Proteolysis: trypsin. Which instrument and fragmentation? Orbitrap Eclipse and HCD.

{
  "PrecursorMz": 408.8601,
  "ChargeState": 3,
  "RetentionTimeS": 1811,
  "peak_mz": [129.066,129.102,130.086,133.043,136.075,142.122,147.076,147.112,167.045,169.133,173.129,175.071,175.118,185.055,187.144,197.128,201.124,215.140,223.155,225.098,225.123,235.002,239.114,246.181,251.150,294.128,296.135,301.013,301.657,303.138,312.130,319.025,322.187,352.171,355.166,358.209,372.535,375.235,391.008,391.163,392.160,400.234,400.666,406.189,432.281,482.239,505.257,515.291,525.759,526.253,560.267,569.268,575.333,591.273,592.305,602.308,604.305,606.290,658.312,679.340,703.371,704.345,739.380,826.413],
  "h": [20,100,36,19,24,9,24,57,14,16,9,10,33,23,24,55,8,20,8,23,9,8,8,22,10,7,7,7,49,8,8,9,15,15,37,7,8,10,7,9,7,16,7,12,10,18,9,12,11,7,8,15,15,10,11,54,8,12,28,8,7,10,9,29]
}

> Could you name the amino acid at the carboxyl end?
K = lysine.

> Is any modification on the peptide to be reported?
Yes. On the peptide: carbamidomethylation on C7.

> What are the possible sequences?
SSSHSFC(+57.02)SVVK
ID confidence: 99%

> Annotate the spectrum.
129.102: y1-H2O; 130.086: y1-NH3; 133.043: imm(C(cam)); 147.076: a2; 147.112: y1; 173.129: y3++; 175.071: b2; 246.181: y2; 312.130: int. SSH; 432.281: y4; 482.239: y8++; 525.759: y9++; 560.267: y10-H2O++; 569.268: y10++; 739.380: y6; 826.413: y7

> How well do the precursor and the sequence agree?
theoretical_mz=408.8608; error=-1.6 ppm.

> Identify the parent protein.
Swi5-dependent recombination DNA repair protein 1 homolog (LOC100755061, A0A8C2M753), residues 196 to 206; number of other genes with the same peptide: 1.

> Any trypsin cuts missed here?
It has none.

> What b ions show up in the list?
b2.